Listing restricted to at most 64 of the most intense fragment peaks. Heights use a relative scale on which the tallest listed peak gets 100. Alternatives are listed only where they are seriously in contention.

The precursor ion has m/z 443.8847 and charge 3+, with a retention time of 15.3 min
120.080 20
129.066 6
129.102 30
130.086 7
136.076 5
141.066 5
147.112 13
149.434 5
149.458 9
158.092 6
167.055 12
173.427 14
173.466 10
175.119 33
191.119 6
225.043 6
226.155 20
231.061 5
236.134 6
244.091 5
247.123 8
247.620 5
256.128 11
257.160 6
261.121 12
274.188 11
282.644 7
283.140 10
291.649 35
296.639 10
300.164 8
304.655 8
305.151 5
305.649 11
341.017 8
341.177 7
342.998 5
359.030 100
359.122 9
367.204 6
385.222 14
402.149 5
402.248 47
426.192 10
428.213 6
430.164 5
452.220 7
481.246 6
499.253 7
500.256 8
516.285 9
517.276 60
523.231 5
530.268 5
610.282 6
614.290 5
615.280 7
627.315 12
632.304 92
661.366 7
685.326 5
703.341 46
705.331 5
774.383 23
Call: PKDSQAADDQVR (firm, 99%)
Modified residues: none; Chemical formula: C53H88N18O22; Calculated monoisotopic mass: 1328.6321 Da; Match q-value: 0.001; Source protein: Major outer membrane protein (HMPREF0397_1003, D5RCR8); Organism: Fusobacterium nucleatum
Fragment matches:
ion	m/z
y1-NH3	158.092
y1	175.119
b2	226.155
int(DD)	231.061
y2-NH3	257.160
y2	274.188
b6-H2O²⁺	305.151
b6-NH3²⁺	305.649
b3	341.177
int(DDQ)	359.122
y3-NH3	385.222
y3	402.248
b4	428.213
y4-NH3	500.256
y4	517.276
b6-NH3	610.282
y5-H2O	614.290
y5-NH3	615.280
b6	627.315
y5	632.304
y6-H2O	685.326
y6	703.341
y7	774.383

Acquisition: The sample material stems from Fusobacterium nucleatum subsp. nucleatum ATCC 23726. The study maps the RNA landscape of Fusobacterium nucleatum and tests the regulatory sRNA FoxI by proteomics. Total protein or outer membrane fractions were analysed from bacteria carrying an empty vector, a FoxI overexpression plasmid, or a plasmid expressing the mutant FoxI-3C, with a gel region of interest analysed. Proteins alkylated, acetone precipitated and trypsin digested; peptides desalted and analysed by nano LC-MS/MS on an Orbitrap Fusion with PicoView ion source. Experimental condition: strain: ATCC 23726. Enzyme: trypsin. Instrument: Orbitrap Fusion; fragmentation: HCD.